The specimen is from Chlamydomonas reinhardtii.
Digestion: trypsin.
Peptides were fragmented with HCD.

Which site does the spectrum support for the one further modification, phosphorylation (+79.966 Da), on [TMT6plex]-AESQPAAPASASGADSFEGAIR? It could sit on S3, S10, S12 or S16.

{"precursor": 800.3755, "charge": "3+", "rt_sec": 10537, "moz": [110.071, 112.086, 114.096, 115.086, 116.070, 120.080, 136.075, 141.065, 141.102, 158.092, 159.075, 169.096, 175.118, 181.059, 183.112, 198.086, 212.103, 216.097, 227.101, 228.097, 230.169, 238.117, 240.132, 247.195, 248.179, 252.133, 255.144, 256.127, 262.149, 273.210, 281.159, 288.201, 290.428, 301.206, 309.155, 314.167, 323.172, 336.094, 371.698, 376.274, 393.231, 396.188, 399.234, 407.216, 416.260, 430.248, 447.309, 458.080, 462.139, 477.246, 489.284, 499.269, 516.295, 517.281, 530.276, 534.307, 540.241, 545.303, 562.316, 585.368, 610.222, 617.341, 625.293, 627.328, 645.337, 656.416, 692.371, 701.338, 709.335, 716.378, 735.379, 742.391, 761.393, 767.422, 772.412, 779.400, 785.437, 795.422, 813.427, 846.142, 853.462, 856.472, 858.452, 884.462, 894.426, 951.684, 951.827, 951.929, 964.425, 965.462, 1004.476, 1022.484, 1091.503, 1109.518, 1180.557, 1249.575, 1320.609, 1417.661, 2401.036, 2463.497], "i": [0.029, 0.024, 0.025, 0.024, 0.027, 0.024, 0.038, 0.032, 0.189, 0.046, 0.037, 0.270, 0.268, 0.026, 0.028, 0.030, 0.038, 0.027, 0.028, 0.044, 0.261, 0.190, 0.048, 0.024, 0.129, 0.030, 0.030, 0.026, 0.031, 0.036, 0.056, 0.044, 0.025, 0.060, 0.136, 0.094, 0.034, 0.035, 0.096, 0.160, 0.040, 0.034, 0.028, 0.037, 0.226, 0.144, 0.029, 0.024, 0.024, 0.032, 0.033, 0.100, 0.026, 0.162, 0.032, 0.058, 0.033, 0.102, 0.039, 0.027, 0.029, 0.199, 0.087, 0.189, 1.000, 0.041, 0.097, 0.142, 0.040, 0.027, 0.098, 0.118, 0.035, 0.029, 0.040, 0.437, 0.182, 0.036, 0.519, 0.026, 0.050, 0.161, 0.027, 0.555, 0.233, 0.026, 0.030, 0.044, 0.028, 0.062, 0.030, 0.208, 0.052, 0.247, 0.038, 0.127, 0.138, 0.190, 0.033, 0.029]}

It is on S10, making the peptide [TMT6plex]-AESQPAAPAS[Phospho]ASGADSFEGAIR. The site that agrees with y11 at 1109.518 and y12 at 1180.557 is S10 and not S12. Judged by y7 at 779.400, y8 at 894.426 and y11 at 1109.518, the fit is to S10 and not to S16. What is seen for b4 at 645.337, b6 at 813.427 and b7 at 884.462 fits S10 and does not fit S3.

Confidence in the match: confident, 98%
Identified fragments: R-NH3 immonium 112.09, F immonium 120.08, internal AS-H2O 141.07, internal PA-CO 141.10, y1-NH3 158.09, internal AS 159.08, internal PA 169.10, y1 175.12, internal SQ-H2O 198.09, internal SQ 216.10, cleaved tag 230.17, internal PAA 240.13, a1 273.21, y2 288.20, b1 301.21, internal PAS[Phospho] 336.09, y4-NH3 399.23, y4 416.26, b2 430.25, a3 489.28, b3-H2O 499.27, b3 517.28, y5 545.30, a4 617.34, y13-H3PO4++ 625.29, b4-H2O 627.33, b4 645.34, y6 692.37, y15-H3PO4++ 709.34, b5 742.39, y7-H2O 761.39, y7 779.40, a6 785.44, b6-H2O 795.42, b6 813.43, a7 856.47, b7 884.46, y8 894.43, y9 965.46, y10-H2O 1004.48, y10 1022.48, y11-H2O 1091.50, y11 1109.52, y12 1180.56, y13-H3PO4 1249.58, y14-H3PO4 1320.61, y15-H3PO4 1417.66